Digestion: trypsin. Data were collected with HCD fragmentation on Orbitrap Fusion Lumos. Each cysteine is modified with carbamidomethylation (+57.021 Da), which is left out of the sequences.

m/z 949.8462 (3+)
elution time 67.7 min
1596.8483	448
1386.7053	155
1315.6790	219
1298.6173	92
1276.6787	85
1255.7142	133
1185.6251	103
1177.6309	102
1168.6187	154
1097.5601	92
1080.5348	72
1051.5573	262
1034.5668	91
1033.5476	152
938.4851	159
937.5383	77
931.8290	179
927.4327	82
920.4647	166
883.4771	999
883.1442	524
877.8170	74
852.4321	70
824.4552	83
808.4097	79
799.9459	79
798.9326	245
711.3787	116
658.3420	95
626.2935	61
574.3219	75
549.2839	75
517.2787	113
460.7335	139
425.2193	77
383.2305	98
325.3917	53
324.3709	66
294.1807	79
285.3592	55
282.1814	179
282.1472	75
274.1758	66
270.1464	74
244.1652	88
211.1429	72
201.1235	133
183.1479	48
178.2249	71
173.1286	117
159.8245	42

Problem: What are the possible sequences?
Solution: SLPPVMAQNLSIPLAFACLLHLANEK
Conf.: 0.99
Could also be: none found

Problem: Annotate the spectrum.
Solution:
- a2, 173.1286
- internal-LP-CO, 183.1479
- b2, 201.1235
- internal-LP, 211.1429
- internal-PLA, 282.1814
- internal-PPV, 294.1807
- internal-PPVM, 425.2193
- y9 2+, 549.2839
- y5, 574.3219
- y11 2+, 658.3420
- y6, 711.3787
- y14 2+, 798.9326
- y7, 824.4552
- y24 3+, 883.1442
- y24 3+ 13C, 883.4771
- b9-H2O, 920.4647
- y8, 937.5383
- b9, 938.4851
- b10-H2O, 1033.5476
- b10, 1051.5573
- y9-NH3, 1080.5348
- y9, 1097.5601
- y10, 1168.6187
- y21 2+, 1177.6309
- b22-NH3 2+, 1185.6251
- y11, 1315.6790
- y12, 1386.7053
- y14, 1596.8483